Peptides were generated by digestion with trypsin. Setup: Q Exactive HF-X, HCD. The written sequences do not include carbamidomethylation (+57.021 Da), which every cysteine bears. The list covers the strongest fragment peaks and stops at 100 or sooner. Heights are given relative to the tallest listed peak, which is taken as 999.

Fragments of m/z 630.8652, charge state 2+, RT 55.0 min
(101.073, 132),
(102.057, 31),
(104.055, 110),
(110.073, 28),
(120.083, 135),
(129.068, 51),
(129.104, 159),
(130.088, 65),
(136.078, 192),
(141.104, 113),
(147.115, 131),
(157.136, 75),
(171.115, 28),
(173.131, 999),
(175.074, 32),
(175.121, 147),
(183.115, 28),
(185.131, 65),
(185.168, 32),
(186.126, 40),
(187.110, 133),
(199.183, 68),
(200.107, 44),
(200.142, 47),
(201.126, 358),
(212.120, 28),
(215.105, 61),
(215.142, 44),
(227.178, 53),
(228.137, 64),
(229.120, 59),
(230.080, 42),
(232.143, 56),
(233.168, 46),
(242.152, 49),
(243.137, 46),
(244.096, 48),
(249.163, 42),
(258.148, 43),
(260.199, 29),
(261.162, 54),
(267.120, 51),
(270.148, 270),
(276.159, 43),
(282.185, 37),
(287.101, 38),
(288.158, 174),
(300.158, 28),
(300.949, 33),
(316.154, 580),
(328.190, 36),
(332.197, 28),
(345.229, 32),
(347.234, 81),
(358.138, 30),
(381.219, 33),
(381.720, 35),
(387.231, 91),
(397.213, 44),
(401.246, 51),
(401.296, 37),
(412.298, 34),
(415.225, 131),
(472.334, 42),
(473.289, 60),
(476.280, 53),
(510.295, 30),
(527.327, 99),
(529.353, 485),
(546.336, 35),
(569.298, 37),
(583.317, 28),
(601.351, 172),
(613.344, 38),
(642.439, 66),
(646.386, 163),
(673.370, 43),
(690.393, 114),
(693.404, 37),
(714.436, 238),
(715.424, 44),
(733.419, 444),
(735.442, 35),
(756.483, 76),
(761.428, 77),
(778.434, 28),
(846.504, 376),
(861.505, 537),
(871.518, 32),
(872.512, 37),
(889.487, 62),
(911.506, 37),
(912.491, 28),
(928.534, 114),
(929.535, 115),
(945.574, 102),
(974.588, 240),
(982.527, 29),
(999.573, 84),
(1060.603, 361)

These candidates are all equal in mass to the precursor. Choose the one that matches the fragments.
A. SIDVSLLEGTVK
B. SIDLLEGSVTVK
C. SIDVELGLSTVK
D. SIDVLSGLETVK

SIDVLSGLETVK, listed as D.

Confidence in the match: secure
Labelled peaks:
- 102.057: imm(E)
- 129.104: y1-18
- 130.088: y1-17
- 147.115: y1
- 171.115: internal-GL
- 173.131: a2
- 183.115: b2-18
- 187.110: internal-DV-28
- 201.126: b2
- 215.105: internal-DV
- 215.142: internal-LE-28
- 229.120: internal-ID
- 243.137: internal-LE
- 258.148: internal-LSG
- 288.158: a3
- 300.158: internal-GLE
- 316.154: b3
- 328.190: internal-IDV
- 347.234: y3
- 387.231: a4
- 397.213: b4-18
- 415.225: b4
- 473.289: y9^2
- 476.280: y4
- 510.295: b5-18
- 646.386: y6
- 733.419: y7
- 846.504: y8
- 945.574: y9
- 1060.603: y10